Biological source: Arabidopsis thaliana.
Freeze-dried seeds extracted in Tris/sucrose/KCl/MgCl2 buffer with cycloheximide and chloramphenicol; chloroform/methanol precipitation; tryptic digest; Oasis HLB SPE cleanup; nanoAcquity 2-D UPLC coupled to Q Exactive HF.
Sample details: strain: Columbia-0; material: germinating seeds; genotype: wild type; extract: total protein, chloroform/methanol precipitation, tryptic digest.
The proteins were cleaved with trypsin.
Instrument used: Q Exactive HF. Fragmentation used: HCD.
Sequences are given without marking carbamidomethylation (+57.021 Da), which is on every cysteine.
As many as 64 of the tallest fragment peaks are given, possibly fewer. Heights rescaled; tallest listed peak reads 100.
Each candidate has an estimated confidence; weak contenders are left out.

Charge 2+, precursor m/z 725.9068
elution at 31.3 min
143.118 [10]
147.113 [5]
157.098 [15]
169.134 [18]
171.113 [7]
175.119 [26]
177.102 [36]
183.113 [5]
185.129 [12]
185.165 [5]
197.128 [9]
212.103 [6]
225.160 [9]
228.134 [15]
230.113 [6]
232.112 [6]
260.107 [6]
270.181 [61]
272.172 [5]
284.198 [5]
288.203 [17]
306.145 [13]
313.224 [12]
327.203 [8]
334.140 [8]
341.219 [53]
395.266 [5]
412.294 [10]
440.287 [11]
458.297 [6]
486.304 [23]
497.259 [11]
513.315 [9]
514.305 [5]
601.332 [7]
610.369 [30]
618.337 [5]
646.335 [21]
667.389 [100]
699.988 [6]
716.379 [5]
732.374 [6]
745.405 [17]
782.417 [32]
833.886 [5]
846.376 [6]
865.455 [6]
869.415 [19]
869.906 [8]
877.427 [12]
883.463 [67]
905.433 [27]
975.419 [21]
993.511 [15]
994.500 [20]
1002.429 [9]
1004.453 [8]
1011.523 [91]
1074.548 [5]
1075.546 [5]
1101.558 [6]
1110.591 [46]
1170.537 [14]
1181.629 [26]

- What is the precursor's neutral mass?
  Using (m/z − 1.00728) × 2, the mass is 1449.799 Da.

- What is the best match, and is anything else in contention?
  GVLAVQTDGPPQLR
Certainty: 0.99

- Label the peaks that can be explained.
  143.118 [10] [int. AV-CO]
147.113 [5] [unknown]
157.098 [15] [b2]
169.134 [18] [unknown]
171.113 [7] [int. AV]
175.119 [26] [y1]
177.102 [36] [unknown]
183.113 [5] [unknown]
185.129 [12] [int. LA]
185.165 [5] [unknown]
197.128 [9] [unknown]
212.103 [6] [int. QT-H2O]
225.160 [9] [unknown]
228.134 [15] [int. VQ]
230.113 [6] [int. QT]
232.112 [6] [unknown]
260.107 [6] [unknown]
270.181 [61] [b3]
272.172 [5] [unknown]
284.198 [5] [int. VLA]
288.203 [17] [y2]
306.145 [13] [unknown]
313.224 [12] [a4]
327.203 [8] [unknown]
334.140 [8] [unknown]
341.219 [53] [b4]
395.266 [5] [unknown]
412.294 [10] [a5]
440.287 [11] [b5]
458.297 [6] [unknown]
486.304 [23] [unknown]
497.259 [11] [y9-H2O++]
513.315 [9] [y4]
514.305 [5] [unknown]
601.332 [7] [unknown]
610.369 [30] [y5]
618.337 [5] [unknown]
646.335 [21] [unknown]
667.389 [100] [y6]
699.988 [6] [unknown]
716.379 [5] [unknown]
732.374 [6] [unknown]
745.405 [17] [unknown]
782.417 [32] [y7]
833.886 [5] [unknown]
846.376 [6] [unknown]
865.455 [6] [y8-H2O]
869.415 [19] [unknown]
869.906 [8] [unknown]
877.427 [12] [unknown]
883.463 [67] [y8]
905.433 [27] [unknown]
975.419 [21] [unknown]
993.511 [15] [y9-H2O]
994.500 [20] [y9-NH3]
1002.429 [9] [unknown]
1004.453 [8] [unknown]
1011.523 [91] [y9]
1074.548 [5] [unknown]
1075.546 [5] [unknown]
1101.558 [6] [unknown]
1110.591 [46] [y10]
1170.537 [14] [unknown]
1181.629 [26] [y11]

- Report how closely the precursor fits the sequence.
  Theory gives m/z 725.9043; the error is then +3.5 ppm.